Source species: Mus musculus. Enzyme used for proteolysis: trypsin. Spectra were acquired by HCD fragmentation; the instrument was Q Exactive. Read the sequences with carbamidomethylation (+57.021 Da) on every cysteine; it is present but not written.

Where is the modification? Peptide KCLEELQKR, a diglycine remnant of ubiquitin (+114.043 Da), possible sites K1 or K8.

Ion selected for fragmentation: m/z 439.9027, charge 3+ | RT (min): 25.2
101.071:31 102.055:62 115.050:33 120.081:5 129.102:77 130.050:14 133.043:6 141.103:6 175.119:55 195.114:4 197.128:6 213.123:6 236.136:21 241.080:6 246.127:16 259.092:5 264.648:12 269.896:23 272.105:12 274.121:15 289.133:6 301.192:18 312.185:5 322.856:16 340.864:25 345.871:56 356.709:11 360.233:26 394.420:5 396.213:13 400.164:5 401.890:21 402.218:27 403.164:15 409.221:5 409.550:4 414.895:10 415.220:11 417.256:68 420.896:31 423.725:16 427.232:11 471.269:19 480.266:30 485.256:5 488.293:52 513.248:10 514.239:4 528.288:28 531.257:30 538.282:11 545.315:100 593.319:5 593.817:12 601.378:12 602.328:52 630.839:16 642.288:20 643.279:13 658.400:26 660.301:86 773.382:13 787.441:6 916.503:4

y2 at 417.256, y3 at 545.315 and b5 at 660.301: consistent with K8, not with K1. The modification is placed on K8, which gives KCLEELQK(gg)R.

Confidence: 0.99
Ion assignments:
ion	m/z
y3	545.315
b5	660.301
y2	417.256
imm. E	102.055
y1	175.119
imm. Q	101.071
b4	531.257
y3-NH3	528.288
b3	402.218
y4	658.400
b5-H2O	642.288
internal CLE	403.164
b6	773.382
b5-NH3	643.279
b2-NH3	272.105
y3-NH3²⁺	264.648
b4-H2O	513.248
b2	289.133
y5	787.441
imm. C(cam)	133.043
internal LEEL	485.256